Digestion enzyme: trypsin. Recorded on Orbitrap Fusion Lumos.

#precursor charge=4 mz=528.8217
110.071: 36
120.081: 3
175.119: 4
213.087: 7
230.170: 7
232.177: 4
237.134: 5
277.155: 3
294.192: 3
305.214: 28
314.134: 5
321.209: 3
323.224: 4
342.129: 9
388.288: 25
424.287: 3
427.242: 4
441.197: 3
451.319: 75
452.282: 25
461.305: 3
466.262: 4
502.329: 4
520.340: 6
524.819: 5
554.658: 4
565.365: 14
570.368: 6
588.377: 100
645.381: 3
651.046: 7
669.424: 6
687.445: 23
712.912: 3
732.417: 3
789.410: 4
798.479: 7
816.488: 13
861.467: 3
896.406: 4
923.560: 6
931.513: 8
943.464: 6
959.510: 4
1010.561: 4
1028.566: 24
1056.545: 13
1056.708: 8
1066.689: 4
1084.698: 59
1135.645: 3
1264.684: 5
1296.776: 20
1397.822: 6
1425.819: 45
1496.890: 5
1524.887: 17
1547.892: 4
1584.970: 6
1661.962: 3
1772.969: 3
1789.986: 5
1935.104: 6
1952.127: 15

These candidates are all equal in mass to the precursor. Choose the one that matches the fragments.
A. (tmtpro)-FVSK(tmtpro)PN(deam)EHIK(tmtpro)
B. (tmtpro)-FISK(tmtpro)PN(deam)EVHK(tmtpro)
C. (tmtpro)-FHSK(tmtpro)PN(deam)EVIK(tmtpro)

B: (tmtpro)-FISK(tmtpro)PN(deam)EVHK(tmtpro). Matching the b and y ions to the spectrum gives 4 for A, 15 for B and 4 for C.

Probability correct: 99%
Assigned peaks: {"y1": 451.319, "y2": 588.377, "y3": 687.445, "y4": 816.488, "y5": 931.513, "y5²⁺": 466.262, "y6": 1028.566, "y8": 1547.892, "b1": 452.282, "b2": 565.365, "b4": 1084.698, "b6": 1296.776, "b7": 1425.819, "b8": 1524.887, "b9³⁺": 554.658, "y2-H2O": 570.368, "y4-H2O": 798.479, "y6-H2O": 1010.561, "b4-H2O": 1066.689, "a1": 424.287, "a4": 1056.708, "a7": 1397.822, "a8": 1496.890, "internal-PN(deam)": 213.087, "internal-VH": 237.134, "internal-PN(deam)E": 342.129, "internal-PN(deam)EV": 441.197, "internal-SK(tmtpro)-H2O": 502.329, "internal-SK(tmtpro)": 520.340, "internal-SK(tmtpro)PN(deam)": 732.417, "H immonium": 110.071, "F immonium": 120.081, "tag ion": 305.214}